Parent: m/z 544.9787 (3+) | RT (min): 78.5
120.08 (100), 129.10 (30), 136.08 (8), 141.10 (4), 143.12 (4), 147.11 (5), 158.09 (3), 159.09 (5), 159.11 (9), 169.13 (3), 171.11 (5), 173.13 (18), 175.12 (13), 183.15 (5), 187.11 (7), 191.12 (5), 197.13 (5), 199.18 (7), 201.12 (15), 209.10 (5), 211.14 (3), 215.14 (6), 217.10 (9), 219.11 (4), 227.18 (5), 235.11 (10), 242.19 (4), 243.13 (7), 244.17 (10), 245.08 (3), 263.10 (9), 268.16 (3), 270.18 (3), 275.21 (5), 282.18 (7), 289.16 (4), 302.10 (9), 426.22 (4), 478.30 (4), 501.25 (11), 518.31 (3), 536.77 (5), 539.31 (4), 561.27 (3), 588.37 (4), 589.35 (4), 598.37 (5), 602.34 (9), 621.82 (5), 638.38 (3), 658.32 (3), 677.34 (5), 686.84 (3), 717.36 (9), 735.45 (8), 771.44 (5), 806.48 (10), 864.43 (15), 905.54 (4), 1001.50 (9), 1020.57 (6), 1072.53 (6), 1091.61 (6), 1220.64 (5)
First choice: VSLLEADVAFDVVKK
Conf.: high
PTMs: none; Chemical formula: C75H125N17O23; Calculated mass: 1631.9134 Da; Precursor error: +0.5 ppm; Intensity explained: 41%; Bonds covered: 10 of 14; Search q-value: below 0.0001; From protein: Signal recognition particle protein (ffh, Q1D2W0); Taxon: Myxococcus xanthus; Measured neutral mass: 1631.914 Da
Fragment annotation: 147.11: y1 | 275.21: y2 | 588.37: y5 | 735.45: y6 | 806.48: y7 | 905.54: y8 | 1020.57: y9 | 1091.61: y10 | 1220.64: y11 | 187.11: b2 | 129.10: y1-18 | 282.18: b3-18 | 159.11: a2 | 539.31: parent-17(3+) | 120.08: F immonium
Probably mixed in: FDEGLAHFDQLWR, 3+, precursor 545.26. Ions: 175.12: y1 | 263.10: b2 | 602.34: y4 | 717.36: y5 | 864.43: y6 | 1001.50: y7 | 1072.53: y8

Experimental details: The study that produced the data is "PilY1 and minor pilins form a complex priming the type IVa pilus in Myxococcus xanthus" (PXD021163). Origin (species): Myxococcus xanthus DK 1622. Experimental condition: strain: DK1622 derivative. The proteins were cleaved with trypsin. What were the spectra measured on? Q Exactive.